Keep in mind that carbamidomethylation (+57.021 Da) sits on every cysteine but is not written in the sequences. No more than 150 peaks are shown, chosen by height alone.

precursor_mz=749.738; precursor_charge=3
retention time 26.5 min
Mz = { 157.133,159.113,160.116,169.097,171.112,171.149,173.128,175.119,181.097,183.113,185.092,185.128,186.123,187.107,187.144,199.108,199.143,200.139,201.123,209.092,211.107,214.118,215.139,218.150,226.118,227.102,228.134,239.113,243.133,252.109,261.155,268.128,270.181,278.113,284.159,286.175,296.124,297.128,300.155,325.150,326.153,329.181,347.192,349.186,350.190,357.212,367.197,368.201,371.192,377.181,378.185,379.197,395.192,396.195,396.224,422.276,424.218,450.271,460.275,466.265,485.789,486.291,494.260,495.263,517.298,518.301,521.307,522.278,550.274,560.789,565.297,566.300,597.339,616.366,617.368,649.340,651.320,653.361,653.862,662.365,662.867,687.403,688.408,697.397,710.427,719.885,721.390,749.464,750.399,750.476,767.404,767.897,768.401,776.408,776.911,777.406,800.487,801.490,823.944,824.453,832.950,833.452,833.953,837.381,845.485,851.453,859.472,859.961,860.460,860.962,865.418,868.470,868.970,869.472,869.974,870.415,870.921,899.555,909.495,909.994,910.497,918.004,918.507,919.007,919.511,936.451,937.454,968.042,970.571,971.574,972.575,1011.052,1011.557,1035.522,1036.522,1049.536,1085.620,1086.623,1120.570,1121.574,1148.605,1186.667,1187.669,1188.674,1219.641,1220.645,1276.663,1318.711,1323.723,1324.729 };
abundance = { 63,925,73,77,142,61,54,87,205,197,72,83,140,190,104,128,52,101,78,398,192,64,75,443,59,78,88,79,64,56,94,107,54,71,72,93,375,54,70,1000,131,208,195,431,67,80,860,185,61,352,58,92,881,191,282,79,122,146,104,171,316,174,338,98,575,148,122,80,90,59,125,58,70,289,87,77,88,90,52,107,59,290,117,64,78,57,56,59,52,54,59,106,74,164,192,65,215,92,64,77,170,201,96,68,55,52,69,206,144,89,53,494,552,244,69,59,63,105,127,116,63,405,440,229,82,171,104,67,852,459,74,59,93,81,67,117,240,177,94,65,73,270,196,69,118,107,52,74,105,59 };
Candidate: EPSVVAINNHTGEVLAVGIEAK - 99%
Modified residues: none
Elemental formula: C98H163N27O33
Share of listed intensity explained: 60%
Taxon: Thermoclostridium stercorarium
Marked peaks: {"218.15": "y2 +AK", "347.19": "y3 +E", "460.28": "y4 +I", "517.30": "y5 +G", "616.37": "y6 +V", "687.40": "y7 +A", "800.49": "y8 +L", "899.56": "y9 +V", "1085.62": "y11 +GE", "1186.67": "y12 +T", "1323.72": "y13 +H", "662.37": "y13(2+)", "776.41": "y15(2+) +NN", "832.95": "y16(2+) +I", "868.47": "y17(2+) +A", "918.00": "y18(2+) +V", "1011.05": "y20(2+) +SV", "227.10": "b2 +EP", "200.14": "y2-H2O", "201.12": "y2-NH3", "329.18": "y3-H2O", "653.36": "y13-H2O(2+)", "767.40": "y15-H2O(2+)", "767.90": "y15-NH3(2+)", "823.94": "y16-H2O(2+)", "859.47": "y17-H2O(2+)", "859.96": "y17-NH3(2+)", "909.50": "y18-NH3(2+)", "209.09": "b2-H2O", "296.12": "b3-H2O", "395.19": "b4-H2O", "494.26": "b5-H2O", "565.30": "b6-H2O", "199.11": "a2", "157.13": "AI-CO internal", "159.11": "SV-CO internal", "169.10": "SV-H2O internal", "171.11": "VA internal", "171.15": "VV-CO internal", "185.09": "PS internal", "185.13": "AI internal", "187.11": "SV internal", "199.14": "VV internal", "215.14": "IE-CO internal", "228.13": "IN internal", "239.11": "HT internal", "243.13": "IE internal", "252.11": "NH internal", "270.18": "VVA internal", "284.16": "PSV internal", "286.18": "SVV internal", "300.16": "GIE internal", "357.21": "SVVA internal", "371.19": "GIEA internal", "160.12": "SV-CO internal isotope", "297.13": "b3-H2O isotope", "396.20": "b4-H2O isotope", "495.26": "b5-H2O isotope", "518.30": "y5 isotope", "566.30": "b6-H2O isotope", "617.37": "y6 isotope", "653.86": "y13-H2O(2+) isotope", "662.87": "y13(2+) isotope", "688.41": "y7 isotope", "768.40": "y15-NH3(2+) isotope", "776.91": "y15(2+) isotope", "777.41": "y15(2+) 2nd isotope", "801.49": "y8 isotope", "824.45": "y16-H2O(2+) isotope", "833.45": "y16(2+) isotope", "833.95": "y16(2+) 2nd isotope", "860.46": "y17-NH3(2+) isotope", "860.96": "y17-NH3(2+) 2nd isotope", "868.97": "y17(2+) isotope", "869.47": "y17(2+) 2nd isotope", "869.97": "y17(2+) 3rd isotope", "909.99": "y18-NH3(2+) isotope", "910.50": "y18-NH3(2+) 2nd isotope", "918.51": "y18(2+) isotope", "919.01": "y18(2+) 2nd isotope", "919.51": "y18(2+) 3rd isotope", "1011.56": "y20(2+) isotope", "1086.62": "y11 isotope", "1187.67": "y12 isotope", "1188.67": "y12 2nd isotope", "1324.73": "y13 isotope"}

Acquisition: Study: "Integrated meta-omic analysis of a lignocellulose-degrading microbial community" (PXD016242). The sample: organism: SEM1b microbial consortium (Ruminiclostridium thermocellum, Coprothermobacter proteolyticus, Methanothermobacter thermautotrophicus and others); material: cells from culture; medium: spruce cellulose medium; time: 18 h. Protease used: trypsin. Mass spectrometer Q Exactive, fragmentation HCD.